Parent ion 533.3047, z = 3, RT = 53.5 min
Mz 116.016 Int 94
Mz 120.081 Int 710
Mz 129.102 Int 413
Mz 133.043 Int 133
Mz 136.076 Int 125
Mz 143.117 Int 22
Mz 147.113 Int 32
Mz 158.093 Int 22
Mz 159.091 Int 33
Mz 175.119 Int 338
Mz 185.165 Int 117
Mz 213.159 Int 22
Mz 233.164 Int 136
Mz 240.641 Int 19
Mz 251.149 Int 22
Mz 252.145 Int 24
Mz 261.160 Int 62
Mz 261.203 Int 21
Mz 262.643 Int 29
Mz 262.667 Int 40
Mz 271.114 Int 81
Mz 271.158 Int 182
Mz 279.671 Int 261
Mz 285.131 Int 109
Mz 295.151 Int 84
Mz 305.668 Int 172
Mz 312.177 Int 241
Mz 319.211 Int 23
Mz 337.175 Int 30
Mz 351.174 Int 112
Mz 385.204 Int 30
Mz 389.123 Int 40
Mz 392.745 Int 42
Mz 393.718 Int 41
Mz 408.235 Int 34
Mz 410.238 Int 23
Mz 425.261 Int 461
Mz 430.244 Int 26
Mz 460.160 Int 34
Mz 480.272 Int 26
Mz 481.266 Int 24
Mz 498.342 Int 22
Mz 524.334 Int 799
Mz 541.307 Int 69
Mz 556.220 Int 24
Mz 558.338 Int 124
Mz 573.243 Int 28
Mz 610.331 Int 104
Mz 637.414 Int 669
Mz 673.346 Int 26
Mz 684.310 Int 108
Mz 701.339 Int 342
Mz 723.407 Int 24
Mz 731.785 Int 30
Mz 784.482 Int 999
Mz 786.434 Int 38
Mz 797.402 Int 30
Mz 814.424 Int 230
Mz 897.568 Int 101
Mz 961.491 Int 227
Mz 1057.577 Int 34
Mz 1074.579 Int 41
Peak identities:
| m/z | ion |
|---|---|
| 175.119 | y1 |
| 312.177 | y2 |
| 425.261 | y3 |
| 524.334 | y4 |
| 262.667 | y4^2 |
| 637.414 | y5 |
| 319.211 | y5^2 |
| 784.482 | y6 |
| 392.745 | y6^2 |
| 897.568 | y7 |
| 541.307 | b5 |
| 271.158 | b5^2 |
| 701.339 | b6 |
| 351.174 | b6^2 |
| 814.424 | b7 |
| 961.491 | b8 |
| 1074.579 | b9 |
| 158.093 | y1-NH3 |
| 295.151 | y2-NH3 |
| 408.235 | y3-NH3 |
| 410.238 | b4-NH3 |
| 262.643 | b5-NH3^2 |
| 684.310 | b6-NH3 |
| 797.402 | b7-NH3 |
| 673.346 | a6 |
| 185.165 | internal IV-CO |
| 213.159 | internal IV |
| 233.164 | internal IF-CO |
| 251.149 | internal IH |
| 261.160 | internal IF |
| 389.123 | internal NNC[Carbamidomethyl] |
| 460.160 | internal ANNC[Carbamidomethyl] |
| 120.081 | immonium F |
| 133.043 | immonium C(cam) |
Sequences that fit:
1) KIANNC[Carbamidomethyl]IFIVIHR (prob. 99%)
Modifications: carbamidomethylation on C6
Chemical formula: C72H120N22O17S
Matched intensity: 77%
Source protein: Phosphatidylinositol 4,5-bisphosphate 3-kinase catalytic subunit gamma isoform (Pik3cg, Q9JHG7)
Location: 214-226
Taxon: Mus musculus
Order not shown by the fragments: K1-N5

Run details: Material from Mus musculus was analysed. Conditions of this sample: material: macrophages; treatment: interleukin-4; extract: K-ε-GG ubiquitin remnant peptide enrichment. The proteins had been digested by trypsin. Spectra from Q Exactive, fragmentation method HCD.